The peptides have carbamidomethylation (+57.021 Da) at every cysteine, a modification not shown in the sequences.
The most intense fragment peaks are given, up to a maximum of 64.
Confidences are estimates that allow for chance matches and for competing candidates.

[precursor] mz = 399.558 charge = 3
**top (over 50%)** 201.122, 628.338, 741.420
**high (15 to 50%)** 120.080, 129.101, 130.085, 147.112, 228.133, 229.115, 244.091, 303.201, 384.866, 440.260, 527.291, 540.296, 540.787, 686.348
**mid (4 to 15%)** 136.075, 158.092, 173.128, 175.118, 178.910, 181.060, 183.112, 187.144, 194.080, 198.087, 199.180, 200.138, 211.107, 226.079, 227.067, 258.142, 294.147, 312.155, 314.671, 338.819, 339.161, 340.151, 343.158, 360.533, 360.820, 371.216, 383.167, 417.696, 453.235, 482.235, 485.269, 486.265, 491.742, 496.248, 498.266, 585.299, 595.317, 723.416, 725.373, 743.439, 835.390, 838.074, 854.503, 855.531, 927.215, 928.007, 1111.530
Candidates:
  VQDILTSHGVK (0.99)
Mods: none | Chemical formula: C52H89N15O17 | Matched intensity: 64% | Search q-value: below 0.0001 | Residues whose order the peaks leave open: V1-Q2, G9-V10
Assignments: y1 (147.112) | y3 (303.201) | y4 (440.260) | y5 (527.291) | y6 (628.338) | y6++ (314.671) | y7 (741.420) | y7++ (371.216) | y8 (854.503) | y9++ (485.269) | b2 (228.133) | b3 (343.158) | y1-H2O (129.101) | y1-NH3 (130.085) | y7-H2O (723.416) | y10-H2O++ (540.296) | y10-NH3++ (540.787) | b2-NH3 (211.107) | a2 (200.138) | int. DI-CO (201.122) | int. DI (229.115) | int. QD (244.091) | int. TSHG (383.167)

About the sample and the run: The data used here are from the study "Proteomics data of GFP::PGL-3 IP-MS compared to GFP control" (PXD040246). The sample is from Caenorhabditis elegans. Recorded for this sample: material: embryos; treatment: heat stress (26 °C); extract: GFP-Trap immunoprecipitation. Cleaved with trypsin. Fragmentation by HCD; spectra measured on Orbitrap Exploris 480.